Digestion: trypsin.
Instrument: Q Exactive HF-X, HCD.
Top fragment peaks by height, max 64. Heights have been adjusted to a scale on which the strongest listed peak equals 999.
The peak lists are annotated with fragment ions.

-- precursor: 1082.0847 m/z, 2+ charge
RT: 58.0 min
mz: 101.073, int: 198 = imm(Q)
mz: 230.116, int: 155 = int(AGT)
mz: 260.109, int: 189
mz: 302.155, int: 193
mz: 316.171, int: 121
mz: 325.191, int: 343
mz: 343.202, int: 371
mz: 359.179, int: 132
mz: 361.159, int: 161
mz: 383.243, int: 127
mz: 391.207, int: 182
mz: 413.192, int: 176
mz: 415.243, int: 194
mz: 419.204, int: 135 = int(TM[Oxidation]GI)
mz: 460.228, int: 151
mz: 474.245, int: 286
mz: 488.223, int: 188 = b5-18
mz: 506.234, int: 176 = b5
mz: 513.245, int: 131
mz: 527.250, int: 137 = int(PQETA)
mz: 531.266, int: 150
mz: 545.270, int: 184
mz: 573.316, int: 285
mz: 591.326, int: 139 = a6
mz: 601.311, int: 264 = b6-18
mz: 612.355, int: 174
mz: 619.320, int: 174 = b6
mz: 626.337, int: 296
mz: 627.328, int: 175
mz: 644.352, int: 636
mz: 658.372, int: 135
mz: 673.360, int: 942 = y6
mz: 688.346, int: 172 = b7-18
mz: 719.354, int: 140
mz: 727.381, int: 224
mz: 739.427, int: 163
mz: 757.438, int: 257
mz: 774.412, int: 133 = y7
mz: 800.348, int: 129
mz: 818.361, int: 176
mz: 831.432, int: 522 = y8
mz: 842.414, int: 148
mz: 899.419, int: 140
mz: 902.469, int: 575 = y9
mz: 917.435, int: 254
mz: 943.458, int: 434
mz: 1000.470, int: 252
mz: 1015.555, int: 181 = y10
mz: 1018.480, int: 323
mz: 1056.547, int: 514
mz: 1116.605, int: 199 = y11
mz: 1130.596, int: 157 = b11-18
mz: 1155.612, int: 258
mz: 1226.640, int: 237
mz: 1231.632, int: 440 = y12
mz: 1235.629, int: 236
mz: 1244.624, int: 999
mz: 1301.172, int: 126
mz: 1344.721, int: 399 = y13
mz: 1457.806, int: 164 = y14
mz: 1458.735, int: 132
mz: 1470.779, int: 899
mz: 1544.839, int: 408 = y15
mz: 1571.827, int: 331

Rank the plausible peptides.
#1 TVTM[Oxidation]GISLLDTIAGTPQETAK, probability 0.90
Probably co-isolated: LTQMVAIPTTSGTGSEVTPFAVITDDQTHVK/3 at m/z 1082.23, with b3 (343.202), y3 (383.243), b4 (474.245), b5 (573.316), y5 (612.355), b6 (644.352), y6 (727.381), b7 (757.438), y7 (842.414), y8 (943.458), y9 (1056.547), y10 (1155.612), y13 (1470.779), y14 (1571.827)